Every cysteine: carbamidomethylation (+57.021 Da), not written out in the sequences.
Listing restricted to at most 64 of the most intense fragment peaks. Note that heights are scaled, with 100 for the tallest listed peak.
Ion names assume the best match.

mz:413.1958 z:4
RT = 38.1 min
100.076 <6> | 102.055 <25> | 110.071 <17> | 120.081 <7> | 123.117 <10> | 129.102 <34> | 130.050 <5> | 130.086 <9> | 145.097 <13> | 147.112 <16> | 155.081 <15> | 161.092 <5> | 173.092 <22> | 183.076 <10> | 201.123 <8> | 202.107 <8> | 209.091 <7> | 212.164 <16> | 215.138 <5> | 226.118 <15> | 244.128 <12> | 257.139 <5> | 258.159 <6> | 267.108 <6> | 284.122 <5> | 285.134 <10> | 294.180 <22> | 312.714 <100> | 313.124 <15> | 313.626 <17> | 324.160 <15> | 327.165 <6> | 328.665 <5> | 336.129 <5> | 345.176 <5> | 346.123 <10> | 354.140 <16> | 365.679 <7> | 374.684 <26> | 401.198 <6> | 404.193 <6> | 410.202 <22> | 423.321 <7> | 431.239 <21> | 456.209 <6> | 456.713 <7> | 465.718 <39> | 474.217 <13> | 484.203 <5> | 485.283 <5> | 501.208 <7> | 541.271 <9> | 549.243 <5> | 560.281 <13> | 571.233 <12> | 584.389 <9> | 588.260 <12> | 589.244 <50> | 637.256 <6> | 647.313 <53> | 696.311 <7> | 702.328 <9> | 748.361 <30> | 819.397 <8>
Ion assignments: y5 = 647.313 | b5 = 589.244 | y8-H2O++ = 465.718 | y1-H2O = 129.102 | y6 = 748.361 | y6++ = 374.684 | immonium E = 102.055 | y7++ = 410.202 | b3++ = 173.092 | y2 = 294.180 | y3 = 431.239 | immonium H = 110.071 | y1 = 147.112 | internal-SEH = 354.140 | y5++ = 324.160 | b2-H2O = 226.118 | y4 = 560.281 | b4 = 474.217 | b2 = 244.128 | b5-H2O = 571.233 | internal-TED = 346.123 | internal-HF = 285.134 | y1-NH3 = 130.086 | b6 = 702.328 | y7 = 819.397 | y6-H2O++ = 365.679 | immonium F = 120.081 | internal-SEHF = 501.208 | b4-H2O = 456.209 | internal-EH = 267.108 | y7-H2O++ = 401.198 | b3-H2O = 327.165 | internal-SEH-H2O = 336.129 | internal-HF-CO = 257.139 | b3 = 345.176
First choice: N[Deamidated]KTEDLEATSEHFK (secure)
Share of listed intensity explained: 63%; Bond coverage: 12 of 13; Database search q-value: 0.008; Protein: Vesicle-associated membrane protein 8 (VAMP8, Q9BV40); Observed mass: 1648.754 Da; Residues the ladder does not order: N1-K2

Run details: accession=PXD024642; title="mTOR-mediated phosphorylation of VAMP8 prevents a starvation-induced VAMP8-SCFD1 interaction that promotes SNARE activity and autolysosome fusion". Derived from Homo sapiens. Digestion was done with trypsin. Precursors were fragmented using HCD; instrument: LTQ Orbitrap.